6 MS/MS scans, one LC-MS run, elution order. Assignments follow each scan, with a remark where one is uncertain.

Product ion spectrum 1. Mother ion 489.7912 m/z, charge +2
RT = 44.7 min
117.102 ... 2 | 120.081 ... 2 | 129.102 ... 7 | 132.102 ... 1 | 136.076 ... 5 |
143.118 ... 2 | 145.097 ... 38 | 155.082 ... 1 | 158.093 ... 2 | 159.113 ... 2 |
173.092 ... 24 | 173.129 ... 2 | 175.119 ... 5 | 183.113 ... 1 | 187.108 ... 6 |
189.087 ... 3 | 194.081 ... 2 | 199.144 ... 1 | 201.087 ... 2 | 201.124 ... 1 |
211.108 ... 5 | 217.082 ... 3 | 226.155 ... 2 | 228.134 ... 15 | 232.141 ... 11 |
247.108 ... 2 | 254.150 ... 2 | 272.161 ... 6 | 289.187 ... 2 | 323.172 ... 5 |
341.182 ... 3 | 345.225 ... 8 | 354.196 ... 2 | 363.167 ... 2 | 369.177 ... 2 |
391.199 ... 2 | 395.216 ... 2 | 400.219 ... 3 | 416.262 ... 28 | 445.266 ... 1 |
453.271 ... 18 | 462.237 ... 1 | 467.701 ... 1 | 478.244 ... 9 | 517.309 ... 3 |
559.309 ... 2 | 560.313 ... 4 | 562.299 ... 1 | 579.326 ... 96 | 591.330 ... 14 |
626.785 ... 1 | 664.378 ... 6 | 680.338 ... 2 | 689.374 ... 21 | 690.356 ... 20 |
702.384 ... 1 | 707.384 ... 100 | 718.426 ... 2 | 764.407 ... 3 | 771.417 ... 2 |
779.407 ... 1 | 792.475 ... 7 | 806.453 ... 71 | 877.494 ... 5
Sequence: VSFKTALGR (prob. 90%)
Share of listed intensity explained: 12% | Bonds covered: 6 of 8 | Source protein: Unconventional myosin-X (MYO10, Q9HD67) | Species: Homo sapiens
Assignments:
117.102 ... 2 unassigned | 120.081 ... 2 imm F | 129.102 ... 7 unassigned | 132.102 ... 1 unassigned | 136.076 ... 5 unassigned |
143.118 ... 2 unassigned | 145.097 ... 38 unassigned | 155.082 ... 1 unassigned | 158.093 ... 2 y1-NH3 | 159.113 ... 2 a2 |
173.092 ... 24 unassigned | 173.129 ... 2 unassigned | 175.119 ... 5 y1 | 183.113 ... 1 unassigned | 187.108 ... 6 b2 |
189.087 ... 3 unassigned | 194.081 ... 2 unassigned | 199.144 ... 1 unassigned | 201.087 ... 2 unassigned | 201.124 ... 1 unassigned |
211.108 ... 5 unassigned | 217.082 ... 3 unassigned | 226.155 ... 2 unassigned | 228.134 ... 15 unassigned | 232.141 ... 11 y2 |
247.108 ... 2 unassigned | 254.150 ... 2 unassigned | 272.161 ... 6 unassigned | 289.187 ... 2 unassigned | 323.172 ... 5 unassigned |
341.182 ... 3 unassigned | 345.225 ... 8 y3 | 354.196 ... 2 unassigned | 363.167 ... 2 unassigned | 369.177 ... 2 unassigned |
391.199 ... 2 unassigned | 395.216 ... 2 unassigned | 400.219 ... 3 unassigned | 416.262 ... 28 y4 | 445.266 ... 1 unassigned |
453.271 ... 18 unassigned | 462.237 ... 1 unassigned | 467.701 ... 1 unassigned | 478.244 ... 9 unassigned | 517.309 ... 3 y5 |
559.309 ... 2 unassigned | 560.313 ... 4 unassigned | 562.299 ... 1 unassigned | 579.326 ... 96 unassigned | 591.330 ... 14 unassigned |
626.785 ... 1 unassigned | 664.378 ... 6 unassigned | 680.338 ... 2 unassigned | 689.374 ... 21 unassigned | 690.356 ... 20 unassigned |
702.384 ... 1 unassigned | 707.384 ... 100 unassigned | 718.426 ... 2 unassigned | 764.407 ... 3 unassigned | 771.417 ... 2 unassigned |
779.407 ... 1 unassigned | 792.475 ... 7 y7 | 806.453 ... 71 unassigned | 877.494 ... 5 unassigned

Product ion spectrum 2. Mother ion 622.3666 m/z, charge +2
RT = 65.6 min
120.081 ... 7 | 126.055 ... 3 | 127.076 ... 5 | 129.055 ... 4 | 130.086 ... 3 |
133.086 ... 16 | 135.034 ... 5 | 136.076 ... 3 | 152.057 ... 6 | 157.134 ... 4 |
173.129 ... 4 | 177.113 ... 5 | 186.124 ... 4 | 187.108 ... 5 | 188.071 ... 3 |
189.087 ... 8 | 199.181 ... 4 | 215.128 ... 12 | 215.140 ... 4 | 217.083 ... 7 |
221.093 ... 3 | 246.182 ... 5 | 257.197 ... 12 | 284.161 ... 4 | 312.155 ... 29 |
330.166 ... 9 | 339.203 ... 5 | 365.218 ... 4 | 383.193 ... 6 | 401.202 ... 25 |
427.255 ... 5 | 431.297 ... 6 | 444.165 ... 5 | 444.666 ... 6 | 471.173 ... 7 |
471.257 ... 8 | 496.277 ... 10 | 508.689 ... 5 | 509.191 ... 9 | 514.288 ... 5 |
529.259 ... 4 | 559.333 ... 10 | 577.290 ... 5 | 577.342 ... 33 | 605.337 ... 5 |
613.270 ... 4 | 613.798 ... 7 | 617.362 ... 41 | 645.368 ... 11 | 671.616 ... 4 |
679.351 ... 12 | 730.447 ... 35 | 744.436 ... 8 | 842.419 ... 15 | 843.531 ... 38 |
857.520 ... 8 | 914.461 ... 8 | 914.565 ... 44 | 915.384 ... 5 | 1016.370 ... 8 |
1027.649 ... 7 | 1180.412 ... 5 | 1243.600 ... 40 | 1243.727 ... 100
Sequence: DTIALLGEGKVK (prob. 98%)
Share of listed intensity explained: 52% | Bonds covered: 7 of 11 | Source protein: Metastasis-associated in colon cancer protein 1 (MACC1, Q6ZN28) | Species: Homo sapiens
Assignments:
120.081 ... 7 unassigned | 126.055 ... 3 unassigned | 127.076 ... 5 unassigned | 129.055 ... 4 unassigned | 130.086 ... 3 y1-NH3 |
133.086 ... 16 unassigned | 135.034 ... 5 unassigned | 136.076 ... 3 unassigned | 152.057 ... 6 unassigned | 157.134 ... 4 unassigned |
173.129 ... 4 unassigned | 177.113 ... 5 unassigned | 186.124 ... 4 unassigned | 187.108 ... 5 unassigned | 188.071 ... 3 unassigned |
189.087 ... 8 a2 | 199.181 ... 4 unassigned | 215.128 ... 12 unassigned | 215.140 ... 4 unassigned | 217.083 ... 7 b2 |
221.093 ... 3 unassigned | 246.182 ... 5 y2 | 257.197 ... 12 unassigned | 284.161 ... 4 unassigned | 312.155 ... 29 b3-H2O |
330.166 ... 9 b3 | 339.203 ... 5 unassigned | 365.218 ... 4 unassigned | 383.193 ... 6 b4-H2O | 401.202 ... 25 b4 |
427.255 ... 5 unassigned | 431.297 ... 6 y4 | 444.165 ... 5 unassigned | 444.666 ... 6 unassigned | 471.173 ... 7 unassigned |
471.257 ... 8 unassigned | 496.277 ... 10 b5-H2O | 508.689 ... 5 unassigned | 509.191 ... 9 unassigned | 514.288 ... 5 b5 |
529.259 ... 4 unassigned | 559.333 ... 10 unassigned | 577.290 ... 5 unassigned | 577.342 ... 33 unassigned | 605.337 ... 5 unassigned |
613.270 ... 4 unassigned | 613.798 ... 7 unassigned | 617.362 ... 41 y6 | 645.368 ... 11 unassigned | 671.616 ... 4 unassigned |
679.351 ... 12 unassigned | 730.447 ... 35 y7 | 744.436 ... 8 unassigned | 842.419 ... 15 unassigned | 843.531 ... 38 y8 |
857.520 ... 8 unassigned | 914.461 ... 8 unassigned | 914.565 ... 44 y9 | 915.384 ... 5 unassigned | 1016.370 ... 8 unassigned |
1027.649 ... 7 y10 | 1180.412 ... 5 unassigned | 1243.600 ... 40 unassigned | 1243.727 ... 100 precursor

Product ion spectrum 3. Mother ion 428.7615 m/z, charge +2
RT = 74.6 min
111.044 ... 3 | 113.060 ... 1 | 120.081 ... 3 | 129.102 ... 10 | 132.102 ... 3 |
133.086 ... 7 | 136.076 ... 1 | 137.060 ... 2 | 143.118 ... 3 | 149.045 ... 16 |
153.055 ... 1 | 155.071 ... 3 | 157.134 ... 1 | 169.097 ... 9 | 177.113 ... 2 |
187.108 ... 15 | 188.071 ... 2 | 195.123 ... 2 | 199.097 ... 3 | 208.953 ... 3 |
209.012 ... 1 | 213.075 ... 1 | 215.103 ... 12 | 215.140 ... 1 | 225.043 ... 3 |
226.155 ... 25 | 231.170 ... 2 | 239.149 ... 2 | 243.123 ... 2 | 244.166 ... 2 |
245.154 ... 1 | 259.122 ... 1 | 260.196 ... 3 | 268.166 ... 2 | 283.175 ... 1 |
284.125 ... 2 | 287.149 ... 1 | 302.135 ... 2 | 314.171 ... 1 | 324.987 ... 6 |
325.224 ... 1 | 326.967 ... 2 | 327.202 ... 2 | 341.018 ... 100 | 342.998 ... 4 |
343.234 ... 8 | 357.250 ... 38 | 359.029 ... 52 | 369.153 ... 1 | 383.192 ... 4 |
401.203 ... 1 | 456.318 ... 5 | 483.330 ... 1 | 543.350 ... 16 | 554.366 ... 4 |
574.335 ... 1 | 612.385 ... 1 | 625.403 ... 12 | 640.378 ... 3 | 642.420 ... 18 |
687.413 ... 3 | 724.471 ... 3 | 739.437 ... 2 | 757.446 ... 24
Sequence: VDVSVPKL (prob. 95%)
Share of listed intensity explained: 31% | Bonds covered: 7 of 7 | Source protein: Neuroblast differentiation-associated protein AHNAK (AHNAK, Q09666) | Species: Homo sapiens
Assignments:
111.044 ... 3 unassigned | 113.060 ... 1 unassigned | 120.081 ... 3 unassigned | 129.102 ... 10 unassigned | 132.102 ... 3 y1 |
133.086 ... 7 unassigned | 136.076 ... 1 unassigned | 137.060 ... 2 unassigned | 143.118 ... 3 unassigned | 149.045 ... 16 unassigned |
153.055 ... 1 unassigned | 155.071 ... 3 unassigned | 157.134 ... 1 unassigned | 169.097 ... 9 unassigned | 177.113 ... 2 unassigned |
187.108 ... 15 a2 | 188.071 ... 2 unassigned | 195.123 ... 2 unassigned | 199.097 ... 3 unassigned | 208.953 ... 3 unassigned |
209.012 ... 1 unassigned | 213.075 ... 1 unassigned | 215.103 ... 12 b2 | 215.140 ... 1 unassigned | 225.043 ... 3 unassigned |
226.155 ... 25 unassigned | 231.170 ... 2 unassigned | 239.149 ... 2 unassigned | 243.123 ... 2 unassigned | 244.166 ... 2 unassigned |
245.154 ... 1 unassigned | 259.122 ... 1 unassigned | 260.196 ... 3 y2 | 268.166 ... 2 unassigned | 283.175 ... 1 unassigned |
284.125 ... 2 DVS-H2O internal | 287.149 ... 1 unassigned | 302.135 ... 2 DVS internal | 314.171 ... 1 b3 | 324.987 ... 6 unassigned |
325.224 ... 1 VPK internal | 326.967 ... 2 unassigned | 327.202 ... 2 unassigned | 341.018 ... 100 unassigned | 342.998 ... 4 unassigned |
343.234 ... 8 unassigned | 357.250 ... 38 y3 | 359.029 ... 52 unassigned | 369.153 ... 1 unassigned | 383.192 ... 4 b4-H2O |
401.203 ... 1 b4 | 456.318 ... 5 y4 | 483.330 ... 1 unassigned | 543.350 ... 16 y5 | 554.366 ... 4 unassigned |
574.335 ... 1 unassigned | 612.385 ... 1 unassigned | 625.403 ... 12 unassigned | 640.378 ... 3 unassigned | 642.420 ... 18 y6 |
687.413 ... 3 unassigned | 724.471 ... 3 unassigned | 739.437 ... 2 y7-H2O | 757.446 ... 24 y7

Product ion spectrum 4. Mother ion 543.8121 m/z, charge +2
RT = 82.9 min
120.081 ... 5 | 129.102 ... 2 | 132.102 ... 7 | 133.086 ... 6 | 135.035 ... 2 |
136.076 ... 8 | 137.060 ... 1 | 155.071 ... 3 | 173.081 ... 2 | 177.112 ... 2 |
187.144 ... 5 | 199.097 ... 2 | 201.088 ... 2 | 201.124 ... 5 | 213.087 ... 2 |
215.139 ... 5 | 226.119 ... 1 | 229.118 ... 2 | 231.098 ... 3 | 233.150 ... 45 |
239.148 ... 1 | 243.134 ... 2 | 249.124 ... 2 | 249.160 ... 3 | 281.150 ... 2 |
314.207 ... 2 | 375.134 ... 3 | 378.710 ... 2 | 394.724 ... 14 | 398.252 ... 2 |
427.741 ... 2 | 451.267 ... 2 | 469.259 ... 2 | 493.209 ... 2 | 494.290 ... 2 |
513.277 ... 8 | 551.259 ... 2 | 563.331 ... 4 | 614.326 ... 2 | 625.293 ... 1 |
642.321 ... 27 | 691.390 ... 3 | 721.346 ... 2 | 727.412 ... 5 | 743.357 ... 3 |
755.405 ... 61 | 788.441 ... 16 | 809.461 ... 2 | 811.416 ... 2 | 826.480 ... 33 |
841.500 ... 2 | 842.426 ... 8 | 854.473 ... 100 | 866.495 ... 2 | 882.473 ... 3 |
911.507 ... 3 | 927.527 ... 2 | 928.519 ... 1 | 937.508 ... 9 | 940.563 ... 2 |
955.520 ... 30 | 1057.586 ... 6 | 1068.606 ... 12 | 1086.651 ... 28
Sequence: RLQDELVTL (prob. 95%)
Share of listed intensity explained: 66% | Bonds covered: 6 of 8 | Source protein: Microtubule-actin cross-linking factor 1, isoforms 1/2/3/4/5 (MACF1, Q9UPN3) | Species: Homo sapiens
Assignments:
120.081 ... 5 unassigned | 129.102 ... 2 unassigned | 132.102 ... 7 y1 | 133.086 ... 6 unassigned | 135.035 ... 2 unassigned |
136.076 ... 8 unassigned | 137.060 ... 1 unassigned | 155.071 ... 3 unassigned | 173.081 ... 2 unassigned | 177.112 ... 2 unassigned |
187.144 ... 5 unassigned | 199.097 ... 2 unassigned | 201.088 ... 2 unassigned | 201.124 ... 5 VT internal | 213.087 ... 2 unassigned |
215.139 ... 5 y2-H2O | 226.119 ... 1 unassigned | 229.118 ... 2 unassigned | 231.098 ... 3 unassigned | 233.150 ... 45 y2 |
239.148 ... 1 unassigned | 243.134 ... 2 EL internal | 249.124 ... 2 unassigned | 249.160 ... 3 unassigned | 281.150 ... 2 unassigned |
314.207 ... 2 y3-H2O | 375.134 ... 3 unassigned | 378.710 ... 2 unassigned | 394.724 ... 14 unassigned | 398.252 ... 2 b3 |
427.741 ... 2 b7^2+ | 451.267 ... 2 unassigned | 469.259 ... 2 b8-H2O^2+ | 493.209 ... 2 unassigned | 494.290 ... 2 unassigned |
513.277 ... 8 b4 | 551.259 ... 2 unassigned | 563.331 ... 4 unassigned | 614.326 ... 2 a5 | 625.293 ... 1 b5-NH3 |
642.321 ... 27 b5 | 691.390 ... 3 unassigned | 721.346 ... 2 unassigned | 727.412 ... 5 a6 | 743.357 ... 3 unassigned |
755.405 ... 61 b6 | 788.441 ... 16 unassigned | 809.461 ... 2 unassigned | 811.416 ... 2 unassigned | 826.480 ... 33 a7 |
841.500 ... 2 unassigned | 842.426 ... 8 unassigned | 854.473 ... 100 b7 | 866.495 ... 2 unassigned | 882.473 ... 3 unassigned |
911.507 ... 3 unassigned | 927.527 ... 2 a8 | 928.519 ... 1 unassigned | 937.508 ... 9 b8-H2O | 940.563 ... 2 unassigned |
955.520 ... 30 b8 | 1057.586 ... 6 unassigned | 1068.606 ... 12 unassigned | 1086.651 ... 28 unassigned

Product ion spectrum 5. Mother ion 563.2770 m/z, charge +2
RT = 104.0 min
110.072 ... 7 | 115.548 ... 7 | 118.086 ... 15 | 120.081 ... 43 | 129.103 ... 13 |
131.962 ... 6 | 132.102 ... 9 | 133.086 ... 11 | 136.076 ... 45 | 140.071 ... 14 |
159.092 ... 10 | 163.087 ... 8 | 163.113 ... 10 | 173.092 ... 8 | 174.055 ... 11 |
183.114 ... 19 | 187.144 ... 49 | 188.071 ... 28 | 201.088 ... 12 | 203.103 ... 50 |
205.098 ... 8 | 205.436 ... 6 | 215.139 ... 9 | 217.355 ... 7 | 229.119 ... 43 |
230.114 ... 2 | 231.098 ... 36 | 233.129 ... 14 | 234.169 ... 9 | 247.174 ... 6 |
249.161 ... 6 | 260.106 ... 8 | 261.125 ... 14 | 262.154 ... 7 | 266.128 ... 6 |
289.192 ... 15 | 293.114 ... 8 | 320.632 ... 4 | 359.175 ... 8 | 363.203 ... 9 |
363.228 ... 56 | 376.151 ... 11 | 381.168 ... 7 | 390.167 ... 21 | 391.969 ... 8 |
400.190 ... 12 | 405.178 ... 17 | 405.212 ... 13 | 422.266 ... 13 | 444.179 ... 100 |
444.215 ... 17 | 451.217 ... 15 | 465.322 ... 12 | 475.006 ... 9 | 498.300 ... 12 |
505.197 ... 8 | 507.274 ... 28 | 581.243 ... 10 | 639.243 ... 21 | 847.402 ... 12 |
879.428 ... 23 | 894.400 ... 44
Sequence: no reliable match

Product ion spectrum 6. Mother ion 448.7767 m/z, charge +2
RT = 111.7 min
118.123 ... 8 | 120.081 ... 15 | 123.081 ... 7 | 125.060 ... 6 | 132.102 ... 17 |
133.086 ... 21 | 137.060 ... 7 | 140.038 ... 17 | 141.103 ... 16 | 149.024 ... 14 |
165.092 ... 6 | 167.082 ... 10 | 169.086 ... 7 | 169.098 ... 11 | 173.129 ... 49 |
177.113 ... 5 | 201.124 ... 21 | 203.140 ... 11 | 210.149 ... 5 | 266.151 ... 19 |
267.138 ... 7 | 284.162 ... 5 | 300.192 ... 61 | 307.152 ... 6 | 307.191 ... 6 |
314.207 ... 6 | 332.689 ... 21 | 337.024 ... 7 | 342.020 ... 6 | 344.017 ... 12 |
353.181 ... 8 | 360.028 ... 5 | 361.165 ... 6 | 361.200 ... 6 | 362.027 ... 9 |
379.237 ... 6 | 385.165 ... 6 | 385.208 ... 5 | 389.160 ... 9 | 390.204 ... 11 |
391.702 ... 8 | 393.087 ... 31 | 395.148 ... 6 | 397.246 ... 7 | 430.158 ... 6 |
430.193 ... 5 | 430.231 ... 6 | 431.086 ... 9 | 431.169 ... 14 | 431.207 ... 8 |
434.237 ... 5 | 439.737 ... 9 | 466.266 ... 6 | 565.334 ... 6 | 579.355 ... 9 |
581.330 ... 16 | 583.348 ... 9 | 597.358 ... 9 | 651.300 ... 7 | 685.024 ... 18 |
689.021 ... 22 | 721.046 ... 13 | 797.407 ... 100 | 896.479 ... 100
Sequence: SLVSIPPAL (prob. 55%); or SVLPSLPAI (prob. 40%)
Assignments, taking the likeliest candidate:
118.123 ... 8 unassigned | 120.081 ... 15 unassigned | 123.081 ... 7 unassigned | 125.060 ... 6 unassigned | 132.102 ... 17 y1 |
133.086 ... 21 unassigned | 137.060 ... 7 unassigned | 140.038 ... 17 unassigned | 141.103 ... 16 unassigned | 149.024 ... 14 unassigned |
165.092 ... 6 unassigned | 167.082 ... 10 unassigned | 169.086 ... 7 unassigned | 169.098 ... 11 unassigned | 173.129 ... 49 a2 |
177.113 ... 5 unassigned | 201.124 ... 21 b2 | 203.140 ... 11 y2 | 210.149 ... 5 unassigned | 266.151 ... 19 PPA internal |
267.138 ... 7 unassigned | 284.162 ... 5 unassigned | 300.192 ... 61 b3 | 307.152 ... 6 unassigned | 307.191 ... 6 unassigned |
314.207 ... 6 unassigned | 332.689 ... 21 unassigned | 337.024 ... 7 unassigned | 342.020 ... 6 unassigned | 344.017 ... 12 unassigned |
353.181 ... 8 unassigned | 360.028 ... 5 unassigned | 361.165 ... 6 unassigned | 361.200 ... 6 unassigned | 362.027 ... 9 unassigned |
379.237 ... 6 y4-H2O | 385.165 ... 6 unassigned | 385.208 ... 5 unassigned | 389.160 ... 9 unassigned | 390.204 ... 11 unassigned |
391.702 ... 8 unassigned | 393.087 ... 31 unassigned | 395.148 ... 6 unassigned | 397.246 ... 7 y4 | 430.158 ... 6 unassigned |
430.193 ... 5 unassigned | 430.231 ... 6 unassigned | 431.086 ... 9 unassigned | 431.169 ... 14 unassigned | 431.207 ... 8 unassigned |
434.237 ... 5 unassigned | 439.737 ... 9 unassigned | 466.266 ... 6 unassigned | 565.334 ... 6 unassigned | 579.355 ... 9 b6-H2O |
581.330 ... 16 unassigned | 583.348 ... 9 unassigned | 597.358 ... 9 b6 | 651.300 ... 7 unassigned | 685.024 ... 18 unassigned |
689.021 ... 22 unassigned | 721.046 ... 13 unassigned | 797.407 ... 100 unassigned | 896.479 ... 100 unassigned

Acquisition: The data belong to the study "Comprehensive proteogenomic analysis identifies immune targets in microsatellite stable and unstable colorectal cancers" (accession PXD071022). This one is from Homo sapiens. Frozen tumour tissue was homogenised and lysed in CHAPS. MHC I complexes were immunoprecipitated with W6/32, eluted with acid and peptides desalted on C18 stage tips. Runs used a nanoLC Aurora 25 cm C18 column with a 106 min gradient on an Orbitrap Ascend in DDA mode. Experimental condition: material: primary tumor tissue (colon); clinical group: colorectal adenocarcinoma; extract: HLA class I peptides (W6/32 immunoprecipitation). No protease step here; the peptides were measured undigested. Instrument | Orbitrap Ascend.